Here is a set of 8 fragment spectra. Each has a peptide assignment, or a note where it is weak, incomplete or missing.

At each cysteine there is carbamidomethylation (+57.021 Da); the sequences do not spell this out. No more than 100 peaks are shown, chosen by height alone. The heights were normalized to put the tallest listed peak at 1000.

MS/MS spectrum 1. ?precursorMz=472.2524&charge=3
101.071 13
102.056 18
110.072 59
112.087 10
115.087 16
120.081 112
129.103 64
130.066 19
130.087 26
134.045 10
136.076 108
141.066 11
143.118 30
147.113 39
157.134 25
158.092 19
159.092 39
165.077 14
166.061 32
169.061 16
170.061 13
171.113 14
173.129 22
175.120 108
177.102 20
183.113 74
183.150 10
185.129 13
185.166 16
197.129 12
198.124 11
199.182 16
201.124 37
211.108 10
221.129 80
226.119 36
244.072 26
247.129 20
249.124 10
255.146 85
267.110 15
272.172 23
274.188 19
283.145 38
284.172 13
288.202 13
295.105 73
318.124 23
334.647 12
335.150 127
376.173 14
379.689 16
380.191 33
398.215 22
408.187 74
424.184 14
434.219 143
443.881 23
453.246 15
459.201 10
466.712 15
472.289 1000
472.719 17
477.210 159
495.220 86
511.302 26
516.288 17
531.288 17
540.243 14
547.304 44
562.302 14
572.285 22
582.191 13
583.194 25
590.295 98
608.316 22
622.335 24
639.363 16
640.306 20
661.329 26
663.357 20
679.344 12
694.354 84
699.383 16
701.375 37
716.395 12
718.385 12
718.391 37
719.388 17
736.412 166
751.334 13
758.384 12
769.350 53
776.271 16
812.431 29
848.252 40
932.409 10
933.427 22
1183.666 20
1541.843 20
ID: (fo)-HELSIAPQLNHK
Estimated confidence: 90%
Close rivals: none found
Matched peaks: 147.113 (y1) | 284.172 (y2) | 398.215 (y3) | 511.302 (y4) | 639.363 (y5) | 736.412 (y6) | 166.061 (b1) | 295.105 (b2) | 408.187 (b3) | 495.220 (b4) | 679.344 (b6) | 129.103 (y1-H2O) | 130.087 (y1-NH3) | 622.335 (y5-NH3) | 719.388 (y6-NH3) | 477.210 (b4-H2O) | 590.295 (b5-H2O) | 661.329 (b6-H2O) | 758.384 (b7-H2O) | 267.110 (a2) | 380.191 (a3) | 453.246 (internal PQLN) | 101.071 (immonium Q) | 102.056 (immonium E) | 110.072 (immonium H)

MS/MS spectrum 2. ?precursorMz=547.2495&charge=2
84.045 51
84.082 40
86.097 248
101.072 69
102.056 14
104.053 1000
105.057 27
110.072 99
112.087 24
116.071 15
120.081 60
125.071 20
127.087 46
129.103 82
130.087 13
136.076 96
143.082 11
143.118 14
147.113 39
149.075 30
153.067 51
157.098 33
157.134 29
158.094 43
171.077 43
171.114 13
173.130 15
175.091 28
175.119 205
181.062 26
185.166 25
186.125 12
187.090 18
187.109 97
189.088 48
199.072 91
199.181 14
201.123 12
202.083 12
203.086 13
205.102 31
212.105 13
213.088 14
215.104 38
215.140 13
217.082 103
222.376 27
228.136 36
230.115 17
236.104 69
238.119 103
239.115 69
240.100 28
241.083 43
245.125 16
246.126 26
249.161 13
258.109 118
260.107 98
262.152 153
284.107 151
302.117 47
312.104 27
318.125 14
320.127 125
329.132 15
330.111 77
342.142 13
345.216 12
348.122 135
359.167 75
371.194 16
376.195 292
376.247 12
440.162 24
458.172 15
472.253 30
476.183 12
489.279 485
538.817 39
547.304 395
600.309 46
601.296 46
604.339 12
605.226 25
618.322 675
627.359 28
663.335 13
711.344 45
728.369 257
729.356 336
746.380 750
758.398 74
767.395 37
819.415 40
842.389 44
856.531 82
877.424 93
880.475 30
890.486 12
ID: (fo)-STMQELNSR
Estimated confidence: 85%
Close rivals: another sequence or form 15%
Matched peaks: 175.119 (y1) | 262.152 (y2) | 376.195 (y3) | 489.279 (y4) | 618.322 (y5) | 746.380 (y6) | 877.424 (y7) | 217.082 (b2) | 348.122 (b3) | 476.183 (b4) | 605.226 (b5) | 158.094 (y1-NH3) | 245.125 (y2-NH3) | 359.167 (y3-NH3) | 472.253 (y4-NH3) | 600.309 (y5-H2O) | 601.296 (y5-NH3) | 728.369 (y6-H2O) | 729.356 (y6-NH3) | 199.072 (b2-H2O) | 330.111 (b3-H2O) | 458.172 (b4-H2O) | 189.088 (a2) | 320.127 (a3) | 202.083 (internal NS) | 228.136 (internal LN) | 230.115 (internal QE-CO) | 240.100 (internal QE-H2O) | 258.109 (internal QE) | 260.107 (internal MQ) | 371.194 (internal QEL) | 84.045 (immonium E-H2O) | 86.097 (immonium L/I) | 101.072 (immonium Q) | 102.056 (immonium E) | 104.053 (immonium M) | 112.087 (immonium R-NH3) | 105.057 (immonium M isotope)

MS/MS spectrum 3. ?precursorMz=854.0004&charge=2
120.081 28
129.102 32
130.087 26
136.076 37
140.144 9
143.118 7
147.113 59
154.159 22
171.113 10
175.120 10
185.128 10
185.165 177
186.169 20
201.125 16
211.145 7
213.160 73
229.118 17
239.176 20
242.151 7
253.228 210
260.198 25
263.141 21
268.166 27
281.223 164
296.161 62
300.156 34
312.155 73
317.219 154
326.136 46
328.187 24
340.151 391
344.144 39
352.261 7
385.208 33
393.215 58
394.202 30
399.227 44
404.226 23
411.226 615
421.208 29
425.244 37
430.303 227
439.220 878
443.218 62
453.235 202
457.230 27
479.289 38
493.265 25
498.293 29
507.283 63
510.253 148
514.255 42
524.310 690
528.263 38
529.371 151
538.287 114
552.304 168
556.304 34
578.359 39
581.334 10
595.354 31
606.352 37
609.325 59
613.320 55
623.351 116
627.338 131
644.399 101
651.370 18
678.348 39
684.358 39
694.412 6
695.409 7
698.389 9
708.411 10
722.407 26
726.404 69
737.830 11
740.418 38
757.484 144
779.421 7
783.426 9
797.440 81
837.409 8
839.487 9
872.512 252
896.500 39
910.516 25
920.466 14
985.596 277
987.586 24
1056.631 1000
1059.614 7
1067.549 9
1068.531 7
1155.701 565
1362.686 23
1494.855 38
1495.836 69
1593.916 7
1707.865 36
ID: LVDE(-h2o)LVALDIDVLGIK
Estimated confidence: 75%
Close rivals: LVD(-h2o)ELVALDIDVLGIK 15%
The doubt is over which residue is modified.
Matched peaks for the leading candidate: 147.113 (y1) | 260.198 (y2) | 317.219 (y3) | 430.303 (y4) | 529.371 (y5) | 644.399 (y6) | 757.484 (y7) | 872.512 (y8) | 985.596 (y9) | 1056.631 (y10) | 1155.701 (y11) | 578.359 (y11(2+)) | 1494.855 (y14) | 1593.916 (y15) | 213.160 (b2) | 328.187 (b3) | 439.220 (b4) | 552.304 (b5) | 651.370 (b6) | 722.407 (b7) | 129.102 (y1-H2O) | 130.087 (y1-NH3) | 421.208 (b4-H2O) | 185.165 (a2) | 411.226 (a4) | 524.310 (a5) | 694.412 (a7) | 143.118 (internal VA-CO) | 171.113 (internal VA) | 185.128 (internal AL) | 201.125 (internal LD-CO) | 229.118 (internal LD) | 300.156 (internal ALD) | 326.136 (internal VDE(-h2o)) | 340.151 (internal DE(-h2o)L) | 344.144 (internal DID) | 385.208 (internal DVLG) | 399.227 (internal VALD) | 443.218 (internal DIDV) | 457.230 (internal LDID) | 186.169 (a2 isotope)

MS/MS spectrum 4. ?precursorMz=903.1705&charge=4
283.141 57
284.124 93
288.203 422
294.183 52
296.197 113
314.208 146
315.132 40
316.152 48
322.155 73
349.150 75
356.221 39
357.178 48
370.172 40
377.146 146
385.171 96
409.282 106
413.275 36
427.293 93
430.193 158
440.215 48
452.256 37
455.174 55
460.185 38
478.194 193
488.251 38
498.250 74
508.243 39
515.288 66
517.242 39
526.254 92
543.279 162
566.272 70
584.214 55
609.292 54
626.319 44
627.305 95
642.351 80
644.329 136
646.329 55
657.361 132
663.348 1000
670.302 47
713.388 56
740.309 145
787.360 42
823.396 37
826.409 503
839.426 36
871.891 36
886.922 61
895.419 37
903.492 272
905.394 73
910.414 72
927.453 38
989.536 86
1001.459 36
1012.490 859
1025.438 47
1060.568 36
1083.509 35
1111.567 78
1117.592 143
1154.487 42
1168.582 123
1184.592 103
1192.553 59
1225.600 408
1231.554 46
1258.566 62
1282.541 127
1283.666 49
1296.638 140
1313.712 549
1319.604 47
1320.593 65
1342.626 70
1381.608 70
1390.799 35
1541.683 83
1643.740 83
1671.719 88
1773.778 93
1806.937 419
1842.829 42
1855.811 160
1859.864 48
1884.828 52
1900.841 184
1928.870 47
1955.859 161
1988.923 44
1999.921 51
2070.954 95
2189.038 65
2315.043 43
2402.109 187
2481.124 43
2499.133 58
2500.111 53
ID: SVENITPADPANPDSIEQVANEAGGVWYPNSAFK with a sodium ion in place of a proton (+21.982 Da); the site is not settled
Estimated confidence: 90%
Close rivals: none found
Matched peaks: 294.183 (y2) | 452.256 (y4) | 663.348 (y6) | 826.409 (y7) | 1012.490 (y8) | 1111.567 (y9) | 1168.582 (y10) | 1225.600 (y11) | 1296.638 (y12) | 1988.923 (y18) | 2189.038 (y20) | 316.152 (b3) | 430.193 (b4) | 543.279 (b5) | 644.329 (b6) | 927.453 (b9) | 1900.841 (b18) | 1999.921 (b19) | 2070.954 (b20) | 2499.133 (b25) | 646.329 (y6-NH3) | 526.254 (b5-NH3) | 626.319 (b6-H2O) | 627.305 (b6-NH3) | 910.414 (b9-NH3) | 1192.553 (b12-NH3) | 2481.124 (b25-H2O) | 283.141 (internal PAN) | 284.124 (internal PAD) | 315.132 (internal ANE) | 357.178 (internal ENI) | 370.172 (internal PNSA) | 385.171 (internal TPAD) | 517.242 (internal PNSAF)

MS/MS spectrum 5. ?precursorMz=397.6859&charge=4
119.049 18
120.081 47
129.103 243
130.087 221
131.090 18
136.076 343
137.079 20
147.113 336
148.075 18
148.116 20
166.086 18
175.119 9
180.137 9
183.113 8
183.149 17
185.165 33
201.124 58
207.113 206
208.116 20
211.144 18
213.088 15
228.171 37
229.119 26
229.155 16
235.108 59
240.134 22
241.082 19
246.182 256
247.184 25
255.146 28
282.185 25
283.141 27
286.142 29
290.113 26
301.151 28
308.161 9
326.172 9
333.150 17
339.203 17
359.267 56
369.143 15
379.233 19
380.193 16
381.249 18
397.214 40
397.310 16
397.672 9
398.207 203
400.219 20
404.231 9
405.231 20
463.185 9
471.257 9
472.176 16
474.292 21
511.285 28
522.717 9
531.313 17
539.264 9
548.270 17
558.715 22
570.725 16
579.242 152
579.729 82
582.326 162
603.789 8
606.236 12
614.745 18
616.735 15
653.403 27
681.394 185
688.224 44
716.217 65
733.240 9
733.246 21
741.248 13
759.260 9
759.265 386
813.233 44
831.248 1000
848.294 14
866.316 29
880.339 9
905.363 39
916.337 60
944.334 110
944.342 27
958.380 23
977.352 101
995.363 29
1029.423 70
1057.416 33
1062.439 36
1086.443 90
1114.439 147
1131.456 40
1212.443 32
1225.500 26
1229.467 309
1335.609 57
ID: AYEEANDLLGDIVK + a calcium ion in place of two protons (+37.947 Da) (site open)
Estimated confidence: 90%
Close rivals: none found
Matched peaks: 147.113 (y1) | 246.182 (y2) | 359.267 (y3) | 180.137 (y3(2+)) | 474.292 (y4) | 531.313 (y5) | 548.270 (y10(2+)) | 235.108 (b2) | 831.248 (b7) | 944.334 (b8) | 1057.416 (b9) | 1114.439 (b10) | 1229.467 (b11) | 129.103 (y1-H2O) | 130.087 (y1-NH3) | 228.171 (y2-H2O) | 229.155 (y2-NH3) | 539.264 (y10-H2O(2+)) | 603.789 (y11-H2O(2+)) | 1335.609 (y12-H2O) | 813.233 (b7-H2O) | 1212.443 (b11-NH3) | 207.113 (a2) | 916.337 (a8) | 1029.423 (a9) | 1086.443 (a10) | 201.124 (internal DI-CO) | 229.119 (internal DI) | 286.142 (internal LGD) | 136.076 (immonium Y) | 131.090 (y1-NH3 isotope) | 137.079 (immonium Y isotope) | 148.116 (y1 isotope) | 208.116 (a2 isotope) | 247.184 (y2 isotope)

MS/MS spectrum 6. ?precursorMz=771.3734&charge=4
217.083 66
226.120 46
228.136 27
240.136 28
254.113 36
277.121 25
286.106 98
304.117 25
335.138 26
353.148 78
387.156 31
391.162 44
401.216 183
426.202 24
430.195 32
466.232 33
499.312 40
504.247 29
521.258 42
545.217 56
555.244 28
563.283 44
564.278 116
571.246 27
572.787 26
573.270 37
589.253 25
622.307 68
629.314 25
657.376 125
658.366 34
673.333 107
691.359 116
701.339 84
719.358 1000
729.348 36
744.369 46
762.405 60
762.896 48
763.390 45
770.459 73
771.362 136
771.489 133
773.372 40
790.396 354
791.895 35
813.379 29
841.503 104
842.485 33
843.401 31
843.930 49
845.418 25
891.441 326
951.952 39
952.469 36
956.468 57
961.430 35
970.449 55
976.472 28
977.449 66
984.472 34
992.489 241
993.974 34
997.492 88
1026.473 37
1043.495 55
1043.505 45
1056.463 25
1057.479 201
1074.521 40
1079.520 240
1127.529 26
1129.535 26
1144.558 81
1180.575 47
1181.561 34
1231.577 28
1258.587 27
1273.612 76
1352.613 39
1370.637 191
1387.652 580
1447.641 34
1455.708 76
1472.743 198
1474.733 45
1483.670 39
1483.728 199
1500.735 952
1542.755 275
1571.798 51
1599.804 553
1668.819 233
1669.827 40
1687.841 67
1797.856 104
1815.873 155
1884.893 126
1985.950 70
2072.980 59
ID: KEGDDKPQVFENIVSESTSTTAPTSS(fo)ATK
Estimated confidence: 40%
Close rivals: KEGDDKPQVFENIVSESTSTTAPTS(fo)SATK 40%; KEGDDKPQVFENIVSESTSTTAPTSSAT(fo)K 5%
The doubt is over which residue is modified.
Matched peaks for the leading candidate: 521.258 (y5) | 622.307 (y6) | 719.358 (y7) | 790.396 (y8) | 891.441 (y9) | 992.489 (y10) | 1079.520 (y11) | 1180.575 (y12) | 1483.670 (y15) | 1043.495 (y20(2+)) | 430.195 (b4) | 545.217 (b5) | 997.492 (b9) | 1144.558 (b10) | 572.787 (b10(2+)) | 1273.612 (b11) | 1387.652 (b12) | 1500.735 (b13) | 1599.804 (b14) | 843.930 (b15(2+)) | 1815.873 (b16) | 951.952 (b17(2+)) | 701.339 (y7-H2O) | 773.372 (y8-NH3) | 240.136 (b2-H2O) | 1127.529 (b10-NH3) | 564.278 (b10-NH3(2+)) | 1370.637 (b12-NH3) | 1483.728 (b13-NH3) | 791.895 (b14-NH3(2+)) | 1668.819 (b15-H2O) | 1797.856 (b16-H2O) | 1884.893 (b17-H2O) | 1985.950 (b18-H2O) | 993.974 (b18-NH3(2+)) | 2072.980 (b19-H2O) | 1472.743 (a13) | 217.083 (internal SE) | 226.120 (internal PQ) | 228.136 (internal QV) | 277.121 (internal FE) | 286.106 (internal SES-H2O) | 304.117 (internal SES) | 391.162 (internal FEN) | 504.247 (internal QVFE) | 1669.827 (b15-H2O isotope)

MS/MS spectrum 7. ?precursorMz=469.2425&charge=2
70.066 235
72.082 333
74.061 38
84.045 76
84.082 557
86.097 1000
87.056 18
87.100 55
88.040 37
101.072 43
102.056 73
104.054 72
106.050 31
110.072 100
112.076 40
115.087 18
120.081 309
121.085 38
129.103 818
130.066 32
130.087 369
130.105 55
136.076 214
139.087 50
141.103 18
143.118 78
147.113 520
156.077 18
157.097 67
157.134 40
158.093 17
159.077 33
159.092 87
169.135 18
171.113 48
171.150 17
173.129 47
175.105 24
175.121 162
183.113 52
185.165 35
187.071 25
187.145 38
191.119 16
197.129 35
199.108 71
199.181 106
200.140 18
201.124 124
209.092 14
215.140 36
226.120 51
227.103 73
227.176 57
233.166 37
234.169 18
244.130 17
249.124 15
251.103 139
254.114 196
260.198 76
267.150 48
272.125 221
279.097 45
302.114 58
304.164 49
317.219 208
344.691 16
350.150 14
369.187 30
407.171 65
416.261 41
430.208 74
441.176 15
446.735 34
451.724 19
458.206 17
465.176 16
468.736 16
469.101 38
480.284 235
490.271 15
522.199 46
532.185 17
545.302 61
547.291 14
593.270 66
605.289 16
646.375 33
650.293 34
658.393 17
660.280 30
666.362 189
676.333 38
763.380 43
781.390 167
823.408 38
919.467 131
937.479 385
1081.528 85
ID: (fo)-KDWYGIK
Estimated confidence: 90%
Close rivals: none found
Matched peaks: 147.113 (y1) | 260.198 (y2) | 317.219 (y3) | 480.284 (y4) | 666.362 (y5) | 781.390 (y6) | 157.097 (b1) | 272.125 (b2) | 458.206 (b3) | 130.087 (y1-NH3) | 763.380 (y6-H2O) | 254.114 (b2-H2O) | 441.176 (b3-NH3) | 660.280 (b5-H2O) | 129.103 (a1) | 244.130 (a2) | 430.208 (a3) | 937.479 (precursor) | 143.118 (internal GI-CO) | 171.113 (internal GI) | 302.114 (internal DW) | 350.150 (internal WY) | 407.171 (internal WYG) | 465.176 (internal DWY) | 522.199 (internal DWYG) | 84.082 (immonium K-NH3) | 86.097 (immonium L/I) | 88.040 (immonium D) | 136.076 (immonium Y) | 159.092 (immonium W) | 87.100 (immonium L/I isotope) | 130.105 (a1 isotope)

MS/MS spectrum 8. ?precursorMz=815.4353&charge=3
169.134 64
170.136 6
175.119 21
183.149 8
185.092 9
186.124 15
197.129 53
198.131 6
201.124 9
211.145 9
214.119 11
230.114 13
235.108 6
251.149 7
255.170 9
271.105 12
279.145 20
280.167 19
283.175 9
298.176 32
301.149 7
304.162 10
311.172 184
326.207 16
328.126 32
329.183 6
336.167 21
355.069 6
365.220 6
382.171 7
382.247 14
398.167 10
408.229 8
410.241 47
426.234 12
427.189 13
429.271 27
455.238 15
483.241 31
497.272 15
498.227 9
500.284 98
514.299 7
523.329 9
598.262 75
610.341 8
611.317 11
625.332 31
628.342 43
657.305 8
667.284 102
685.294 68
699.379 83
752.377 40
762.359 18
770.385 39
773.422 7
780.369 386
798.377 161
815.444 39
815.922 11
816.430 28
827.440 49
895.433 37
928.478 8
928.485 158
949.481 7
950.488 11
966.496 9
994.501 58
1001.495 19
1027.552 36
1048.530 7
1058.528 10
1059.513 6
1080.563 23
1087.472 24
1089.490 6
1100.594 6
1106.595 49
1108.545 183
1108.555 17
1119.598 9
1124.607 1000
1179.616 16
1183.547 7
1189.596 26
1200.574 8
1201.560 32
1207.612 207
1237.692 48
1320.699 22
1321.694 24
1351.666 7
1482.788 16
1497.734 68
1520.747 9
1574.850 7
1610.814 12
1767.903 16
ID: (fo)-HLGFDSIPVNVIPVTQAQPVER
Estimated confidence: 85%
Close rivals: another sequence or form 15%
Matched peaks: 175.119 (y1) | 304.162 (y2) | 500.284 (y4) | 628.342 (y5) | 699.379 (y6) | 827.440 (y7) | 928.485 (y8) | 1027.552 (y9) | 1124.607 (y10) | 1237.692 (y11) | 279.145 (b2) | 336.167 (b3) | 598.262 (b5) | 685.294 (b6) | 798.377 (b7) | 895.433 (b8) | 994.501 (b9) | 1108.545 (b10) | 1207.612 (b11) | 1320.699 (b12) | 611.317 (y5-NH3) | 1106.595 (y10-H2O) | 667.284 (b6-H2O) | 780.369 (b7-H2O) | 1189.596 (b11-H2O) | 251.149 (a2) | 770.385 (a7) | 1179.616 (a11) | 169.134 (internal PV-CO) | 183.149 (internal IP-CO) | 186.124 (internal VN-CO) | 197.129 (internal PV) | 201.124 (internal SI) | 211.145 (internal IP) | 214.119 (internal VN) | 230.114 (internal TQ) | 280.167 (internal SIP-H2O) | 298.176 (internal SIP) | 301.149 (internal TQA) | 311.172 (internal PVN) | 329.183 (internal VTQ) | 410.241 (internal PVNV) | 426.234 (internal PVTQ) | 497.272 (internal PVTQA) | 625.332 (internal PVTQAQ) | 170.136 (internal PV-CO isotope) | 198.131 (internal PV isotope) | 1321.694 (b12 isotope)

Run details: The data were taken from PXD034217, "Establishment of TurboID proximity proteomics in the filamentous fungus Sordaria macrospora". The specimen is from Sordaria macrospora. enzyme=trypsin. Data were collected on Q Exactive HF. Processing: isotope clusters collapsed and converted to charge 1; other peaks left as measured.